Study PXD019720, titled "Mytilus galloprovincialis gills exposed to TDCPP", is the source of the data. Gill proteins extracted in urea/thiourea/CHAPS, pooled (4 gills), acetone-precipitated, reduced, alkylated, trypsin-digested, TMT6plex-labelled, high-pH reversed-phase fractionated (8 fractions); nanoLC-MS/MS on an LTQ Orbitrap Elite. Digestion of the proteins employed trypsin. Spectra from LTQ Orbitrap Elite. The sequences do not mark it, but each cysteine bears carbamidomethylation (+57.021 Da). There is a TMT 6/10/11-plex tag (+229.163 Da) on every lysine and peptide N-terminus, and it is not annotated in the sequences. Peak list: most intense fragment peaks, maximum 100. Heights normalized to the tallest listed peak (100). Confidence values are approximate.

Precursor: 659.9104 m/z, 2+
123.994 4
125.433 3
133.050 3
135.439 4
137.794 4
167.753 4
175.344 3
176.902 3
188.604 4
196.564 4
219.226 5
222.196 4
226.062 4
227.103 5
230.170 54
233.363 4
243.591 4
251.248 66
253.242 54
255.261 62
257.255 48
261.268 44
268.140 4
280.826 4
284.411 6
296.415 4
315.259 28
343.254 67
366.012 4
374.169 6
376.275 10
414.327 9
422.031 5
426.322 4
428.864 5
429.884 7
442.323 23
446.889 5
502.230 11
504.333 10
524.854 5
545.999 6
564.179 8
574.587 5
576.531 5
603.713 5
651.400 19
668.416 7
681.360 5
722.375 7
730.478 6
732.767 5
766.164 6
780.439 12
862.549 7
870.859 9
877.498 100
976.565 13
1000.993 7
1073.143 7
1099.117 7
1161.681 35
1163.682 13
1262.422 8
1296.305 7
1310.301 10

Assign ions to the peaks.
376.275: y1, 504.333: y2, 651.400: y3, 780.439: y4, 877.498: y5, 976.565: y6, 343.254: b1, 442.323: b2, 668.416: b4, 315.259: a1, 414.327: a2, 374.169: internal-PEF, 502.230: internal-PEFQ, 230.170: tag ion

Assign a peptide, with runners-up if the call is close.
LVPEFQK
Estimated confidence: 99%

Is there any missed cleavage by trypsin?
No missed cleavages.

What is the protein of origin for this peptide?
Peroxiredoxin 6, 1-Cys peroxiredoxin (MGAL_10B004040, A0A8B6FA66), residues 63 to 69.

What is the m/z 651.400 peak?
The annotation at m/z 651.400 is y3, which stands for the last 3 residues (FQK), charge 1+.